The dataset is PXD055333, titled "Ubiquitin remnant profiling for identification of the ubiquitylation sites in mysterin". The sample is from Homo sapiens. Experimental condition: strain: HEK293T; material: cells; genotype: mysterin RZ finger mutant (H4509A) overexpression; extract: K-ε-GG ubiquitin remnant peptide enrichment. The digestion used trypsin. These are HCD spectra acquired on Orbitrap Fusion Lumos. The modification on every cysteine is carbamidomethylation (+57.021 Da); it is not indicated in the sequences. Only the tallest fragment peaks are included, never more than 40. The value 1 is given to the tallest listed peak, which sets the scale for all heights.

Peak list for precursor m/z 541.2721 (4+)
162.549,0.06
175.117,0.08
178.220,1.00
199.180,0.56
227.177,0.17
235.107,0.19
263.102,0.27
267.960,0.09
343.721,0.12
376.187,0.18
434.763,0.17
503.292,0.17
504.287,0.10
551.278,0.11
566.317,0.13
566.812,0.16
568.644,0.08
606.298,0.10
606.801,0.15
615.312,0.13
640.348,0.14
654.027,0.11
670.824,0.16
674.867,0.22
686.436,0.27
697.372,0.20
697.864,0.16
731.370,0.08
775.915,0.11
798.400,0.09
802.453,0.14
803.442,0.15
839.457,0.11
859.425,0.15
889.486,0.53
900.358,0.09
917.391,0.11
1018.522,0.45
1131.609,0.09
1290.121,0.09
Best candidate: LGTQEYLQQLESHMK[GG]SR (highly likely, 90%)
Modified residues: a diglycine remnant of ubiquitin on K15; Molecular formula: C91H148N28O31S; Calculated mass: 2161.0586 Da; Backbone bonds with an ion: 5 of 16; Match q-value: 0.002; From protein: Enhancer of mRNA-decapping protein 4 (EDC4, Q6P2E9)
Peak assignments: 670.82 is y(10)-NH3++, 606.80 is y(9)-NH3++, 859.43 is y(6), 615.31 is y(9)++, 551.28 is y(8)++, 606.30 is y(9)-H2O++, 504.29 is y(3), 175.12 is y(1)